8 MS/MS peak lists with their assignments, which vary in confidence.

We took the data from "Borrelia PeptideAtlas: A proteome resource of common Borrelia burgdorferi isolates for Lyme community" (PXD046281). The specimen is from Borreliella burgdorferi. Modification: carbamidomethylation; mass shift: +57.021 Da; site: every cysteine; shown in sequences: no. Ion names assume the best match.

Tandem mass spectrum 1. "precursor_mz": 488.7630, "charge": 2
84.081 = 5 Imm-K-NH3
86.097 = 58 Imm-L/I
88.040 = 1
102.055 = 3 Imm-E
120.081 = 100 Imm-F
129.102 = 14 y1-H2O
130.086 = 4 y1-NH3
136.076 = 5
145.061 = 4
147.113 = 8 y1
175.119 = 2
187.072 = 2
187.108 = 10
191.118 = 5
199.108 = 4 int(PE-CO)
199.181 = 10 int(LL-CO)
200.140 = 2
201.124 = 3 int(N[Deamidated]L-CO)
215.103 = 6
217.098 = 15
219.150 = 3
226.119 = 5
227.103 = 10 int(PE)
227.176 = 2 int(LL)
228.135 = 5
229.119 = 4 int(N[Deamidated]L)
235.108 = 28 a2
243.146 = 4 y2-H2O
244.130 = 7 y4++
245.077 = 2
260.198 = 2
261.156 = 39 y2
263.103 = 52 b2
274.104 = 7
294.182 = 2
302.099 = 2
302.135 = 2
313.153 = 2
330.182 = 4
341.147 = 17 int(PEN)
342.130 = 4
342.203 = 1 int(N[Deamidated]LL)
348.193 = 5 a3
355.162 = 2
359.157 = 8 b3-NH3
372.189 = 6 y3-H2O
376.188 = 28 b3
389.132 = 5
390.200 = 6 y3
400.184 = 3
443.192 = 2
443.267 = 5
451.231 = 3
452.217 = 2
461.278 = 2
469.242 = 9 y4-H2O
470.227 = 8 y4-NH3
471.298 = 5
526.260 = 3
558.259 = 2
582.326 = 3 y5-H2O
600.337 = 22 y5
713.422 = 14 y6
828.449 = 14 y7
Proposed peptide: FN[Deamidated]LLPENK picked at isotope +1
P(correct): 99%
Bonds covered: 7 of 7

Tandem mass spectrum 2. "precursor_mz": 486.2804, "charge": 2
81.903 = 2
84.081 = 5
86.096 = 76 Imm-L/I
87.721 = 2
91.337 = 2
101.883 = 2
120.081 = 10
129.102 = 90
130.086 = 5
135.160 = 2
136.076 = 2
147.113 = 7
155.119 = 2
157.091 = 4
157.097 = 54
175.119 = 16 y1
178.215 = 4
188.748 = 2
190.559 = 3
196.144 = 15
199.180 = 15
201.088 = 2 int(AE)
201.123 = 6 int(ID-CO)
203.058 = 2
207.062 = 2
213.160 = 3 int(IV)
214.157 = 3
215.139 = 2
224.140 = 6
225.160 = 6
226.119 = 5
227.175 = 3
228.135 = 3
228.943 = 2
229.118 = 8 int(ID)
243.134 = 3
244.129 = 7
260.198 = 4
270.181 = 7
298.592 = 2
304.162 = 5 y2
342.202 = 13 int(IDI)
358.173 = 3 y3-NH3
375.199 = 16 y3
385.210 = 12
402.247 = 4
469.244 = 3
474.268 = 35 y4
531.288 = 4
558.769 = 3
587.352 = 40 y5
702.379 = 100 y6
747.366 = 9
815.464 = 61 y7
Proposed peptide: [Acetyl]-IIDIVAER picked at isotope +1
P(correct): 90%
Bonds covered: 7 of 7

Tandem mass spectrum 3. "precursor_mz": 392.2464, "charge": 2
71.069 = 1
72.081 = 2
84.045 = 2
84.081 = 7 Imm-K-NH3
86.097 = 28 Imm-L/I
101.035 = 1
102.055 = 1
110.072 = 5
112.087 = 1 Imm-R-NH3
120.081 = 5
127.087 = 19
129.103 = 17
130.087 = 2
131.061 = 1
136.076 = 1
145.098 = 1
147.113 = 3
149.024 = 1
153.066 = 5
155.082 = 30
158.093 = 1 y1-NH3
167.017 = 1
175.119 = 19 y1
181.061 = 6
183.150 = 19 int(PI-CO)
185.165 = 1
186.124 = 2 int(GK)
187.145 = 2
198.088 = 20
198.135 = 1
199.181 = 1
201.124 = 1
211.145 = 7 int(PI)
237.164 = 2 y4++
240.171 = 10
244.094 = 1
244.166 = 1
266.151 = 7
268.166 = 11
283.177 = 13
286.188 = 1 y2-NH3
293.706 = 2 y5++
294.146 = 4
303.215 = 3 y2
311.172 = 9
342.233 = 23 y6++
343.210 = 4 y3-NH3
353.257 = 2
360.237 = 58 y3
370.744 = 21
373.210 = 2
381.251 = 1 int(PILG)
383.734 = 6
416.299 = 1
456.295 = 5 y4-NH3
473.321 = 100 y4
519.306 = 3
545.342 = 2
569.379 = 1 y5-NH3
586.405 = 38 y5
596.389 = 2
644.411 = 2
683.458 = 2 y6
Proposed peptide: [Acetyl]-GPILGKR picked at isotope +1
P(correct): 90%
Bonds covered: 6 of 6

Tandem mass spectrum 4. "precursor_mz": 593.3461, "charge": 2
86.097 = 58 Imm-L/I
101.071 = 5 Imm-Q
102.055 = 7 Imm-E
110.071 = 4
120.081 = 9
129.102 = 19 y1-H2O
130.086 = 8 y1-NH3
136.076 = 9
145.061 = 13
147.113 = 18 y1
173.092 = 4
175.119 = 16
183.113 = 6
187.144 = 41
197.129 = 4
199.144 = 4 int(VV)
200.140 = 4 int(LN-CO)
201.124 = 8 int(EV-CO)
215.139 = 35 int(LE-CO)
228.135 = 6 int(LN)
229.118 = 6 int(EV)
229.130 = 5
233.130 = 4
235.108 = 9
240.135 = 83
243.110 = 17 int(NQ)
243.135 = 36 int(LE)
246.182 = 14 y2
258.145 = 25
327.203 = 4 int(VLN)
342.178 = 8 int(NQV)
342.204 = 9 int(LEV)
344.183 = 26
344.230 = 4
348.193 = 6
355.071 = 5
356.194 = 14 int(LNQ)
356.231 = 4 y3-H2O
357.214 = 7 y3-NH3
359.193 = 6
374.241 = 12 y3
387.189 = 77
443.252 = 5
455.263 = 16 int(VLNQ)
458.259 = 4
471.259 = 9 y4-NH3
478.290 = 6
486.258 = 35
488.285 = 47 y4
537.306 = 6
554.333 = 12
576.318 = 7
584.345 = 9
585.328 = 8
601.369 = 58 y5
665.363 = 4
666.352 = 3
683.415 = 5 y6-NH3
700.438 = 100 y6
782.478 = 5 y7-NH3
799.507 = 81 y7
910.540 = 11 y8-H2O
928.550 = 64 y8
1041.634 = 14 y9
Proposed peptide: [Acetyl]-TLEVVLNQVK picked at isotope +1
P(correct): 90%
Bonds covered: 9 of 9

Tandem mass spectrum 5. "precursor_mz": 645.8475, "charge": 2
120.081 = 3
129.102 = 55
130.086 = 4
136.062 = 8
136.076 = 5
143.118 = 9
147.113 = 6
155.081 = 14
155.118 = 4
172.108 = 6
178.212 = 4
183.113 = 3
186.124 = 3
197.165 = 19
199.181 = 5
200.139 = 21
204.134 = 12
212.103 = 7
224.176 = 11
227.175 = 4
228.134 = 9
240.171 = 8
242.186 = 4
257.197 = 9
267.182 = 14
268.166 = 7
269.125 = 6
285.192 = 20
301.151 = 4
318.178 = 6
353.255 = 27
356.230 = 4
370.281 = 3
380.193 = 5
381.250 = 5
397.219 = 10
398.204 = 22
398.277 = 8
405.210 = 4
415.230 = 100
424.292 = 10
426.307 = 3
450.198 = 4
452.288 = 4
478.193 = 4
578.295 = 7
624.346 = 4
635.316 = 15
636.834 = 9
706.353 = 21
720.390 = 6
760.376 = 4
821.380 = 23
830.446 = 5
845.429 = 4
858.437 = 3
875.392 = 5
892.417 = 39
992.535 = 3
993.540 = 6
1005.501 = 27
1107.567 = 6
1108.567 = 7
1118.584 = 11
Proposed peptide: unidentified

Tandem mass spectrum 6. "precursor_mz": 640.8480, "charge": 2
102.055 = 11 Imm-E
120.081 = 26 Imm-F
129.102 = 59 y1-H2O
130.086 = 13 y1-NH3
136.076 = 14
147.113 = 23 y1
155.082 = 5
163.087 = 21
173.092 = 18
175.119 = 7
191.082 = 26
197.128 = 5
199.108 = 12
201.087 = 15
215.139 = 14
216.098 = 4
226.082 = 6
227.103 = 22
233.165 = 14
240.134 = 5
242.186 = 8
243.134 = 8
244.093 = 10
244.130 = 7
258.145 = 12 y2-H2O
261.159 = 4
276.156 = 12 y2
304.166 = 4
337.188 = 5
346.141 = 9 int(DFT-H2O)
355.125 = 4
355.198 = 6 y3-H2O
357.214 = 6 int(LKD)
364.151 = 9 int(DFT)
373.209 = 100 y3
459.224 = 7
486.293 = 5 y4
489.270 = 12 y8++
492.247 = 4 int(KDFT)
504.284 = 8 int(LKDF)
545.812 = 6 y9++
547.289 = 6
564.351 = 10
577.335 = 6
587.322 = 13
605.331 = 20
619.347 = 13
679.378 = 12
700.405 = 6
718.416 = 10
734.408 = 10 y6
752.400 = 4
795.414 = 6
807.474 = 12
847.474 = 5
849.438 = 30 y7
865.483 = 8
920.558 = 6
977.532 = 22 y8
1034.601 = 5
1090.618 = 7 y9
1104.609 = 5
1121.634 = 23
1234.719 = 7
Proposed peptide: [Acetyl]-FLKDFTIPEK picked at isotope +1
P(correct): 90%
Bonds covered: 8 of 9

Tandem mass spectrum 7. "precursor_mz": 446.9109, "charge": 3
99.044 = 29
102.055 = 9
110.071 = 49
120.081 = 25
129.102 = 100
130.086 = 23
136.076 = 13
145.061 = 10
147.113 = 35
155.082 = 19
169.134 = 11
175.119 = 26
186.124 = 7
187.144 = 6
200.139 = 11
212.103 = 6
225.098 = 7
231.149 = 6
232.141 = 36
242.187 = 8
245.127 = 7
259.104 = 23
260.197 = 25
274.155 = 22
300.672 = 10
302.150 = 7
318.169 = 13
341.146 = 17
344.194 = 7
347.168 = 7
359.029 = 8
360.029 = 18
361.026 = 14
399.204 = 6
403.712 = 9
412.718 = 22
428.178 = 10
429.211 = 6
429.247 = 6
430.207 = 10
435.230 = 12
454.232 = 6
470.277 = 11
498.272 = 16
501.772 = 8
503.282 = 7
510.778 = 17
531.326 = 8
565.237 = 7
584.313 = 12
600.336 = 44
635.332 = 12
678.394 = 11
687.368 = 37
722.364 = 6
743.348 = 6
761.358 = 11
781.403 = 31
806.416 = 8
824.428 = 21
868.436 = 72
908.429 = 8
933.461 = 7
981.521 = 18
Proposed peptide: no peptide assigned

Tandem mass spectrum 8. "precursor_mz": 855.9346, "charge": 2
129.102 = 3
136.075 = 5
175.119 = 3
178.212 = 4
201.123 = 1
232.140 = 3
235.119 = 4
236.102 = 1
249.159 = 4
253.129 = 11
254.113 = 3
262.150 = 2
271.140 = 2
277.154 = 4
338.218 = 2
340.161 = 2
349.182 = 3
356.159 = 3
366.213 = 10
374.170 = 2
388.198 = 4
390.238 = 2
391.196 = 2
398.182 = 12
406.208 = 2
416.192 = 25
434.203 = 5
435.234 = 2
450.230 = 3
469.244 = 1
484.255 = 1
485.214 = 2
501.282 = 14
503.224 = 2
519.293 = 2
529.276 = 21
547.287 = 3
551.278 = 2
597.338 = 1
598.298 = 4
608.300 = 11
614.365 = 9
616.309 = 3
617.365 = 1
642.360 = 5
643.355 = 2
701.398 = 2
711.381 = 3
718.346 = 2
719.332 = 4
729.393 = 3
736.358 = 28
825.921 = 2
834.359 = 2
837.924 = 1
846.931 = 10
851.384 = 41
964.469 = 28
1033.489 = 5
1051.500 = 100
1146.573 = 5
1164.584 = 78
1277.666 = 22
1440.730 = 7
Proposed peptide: none found